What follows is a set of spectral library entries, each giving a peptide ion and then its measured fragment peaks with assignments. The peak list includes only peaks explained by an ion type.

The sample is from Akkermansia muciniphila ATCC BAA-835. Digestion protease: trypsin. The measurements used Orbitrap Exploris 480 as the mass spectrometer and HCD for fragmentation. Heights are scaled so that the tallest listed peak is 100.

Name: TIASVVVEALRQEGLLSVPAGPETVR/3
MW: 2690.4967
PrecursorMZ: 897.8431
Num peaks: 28
187.144 15 a2
215.139 10 b2
286.176 4 b3
355.199 4 b4-H2O
413.725 16 y8++
454.266 9 b5-H2O
472.278 3 b5
553.336 5 b6-H2O
571.346 4 b6
601.330 3 y5
658.351 7 y6
727.404 11 b14++
729.389 4 y7
826.442 100 y8
925.513 10 y9
947.027 4 y18++
1011.554 6 y19++
1012.544 20 y10
1061.097 8 y20++
1110.625 13 y21++
1125.628 5 y11
1139.675 7 b11
1203.669 6 y23++
1239.193 9 y24++
1239.693 17 y24++ iso1
1277.721 4 y13-H2O
1453.809 4 b14
1566.882 3 b15
Probability: 0.99

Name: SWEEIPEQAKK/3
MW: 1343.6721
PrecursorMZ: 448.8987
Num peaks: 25
102.055 4 imm. E
129.102 14 y1-H2O
147.112 6 y1
159.092 8 imm. W
227.103 6 internal-PE
231.097 12 internal-EE-CO
241.082 10 internal-EE-H2O
246.124 60 a2
259.093 38 internal-EE
274.119 28 b2
346.245 6 y3
350.703 40 y6++
355.161 9 internal-PEQ
403.161 5 b3
407.245 7 y7++
426.199 9 internal-PEQA
474.304 8 y4
527.283 11 y9-H2O++
532.203 8 b4
536.289 8 y9++
554.294 9 internal-PEQAK
585.332 5 y5-H2O
603.344 12 y5
700.399 100 y6
813.486 9 y7
Probability: 0.99